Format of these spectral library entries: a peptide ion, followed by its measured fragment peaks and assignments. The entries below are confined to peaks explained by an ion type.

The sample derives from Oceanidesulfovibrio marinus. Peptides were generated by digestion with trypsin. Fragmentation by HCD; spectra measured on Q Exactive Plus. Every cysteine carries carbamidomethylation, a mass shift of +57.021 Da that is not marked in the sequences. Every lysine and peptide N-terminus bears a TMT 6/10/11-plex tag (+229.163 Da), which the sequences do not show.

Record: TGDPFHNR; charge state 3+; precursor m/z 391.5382
110.0715 59 Imm-H
112.0872 11 Imm-R-NH3
120.0809 32 Imm-F
158.0921 16 y1-NH3
175.1188 88 y1
213.6138 26 y3²⁺
230.1701 34 cleaved tag
272.1349 8 y2-NH3
289.1609 18 y2
335.6737 30 y5²⁺
388.2393 9 b2
426.2200 62 y3
503.2658 100 b3
573.2888 29 y4
600.3170 9 b4
P(correct): 99%

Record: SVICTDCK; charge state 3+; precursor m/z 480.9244
133.0426 60 Imm-C(cam)
217.0813 8 int(TD)
230.1694 35 cleaved tag
268.6557 11 y2²⁺
317.2010 12 b1
376.2742 93 y1
388.2743 13 a2
416.2689 100 b2
501.3582 10 a3
529.3528 82 b3
536.3043 67 y2
651.3309 28 y3
689.3827 12 b4
752.3782 14 y4
P(correct): 99%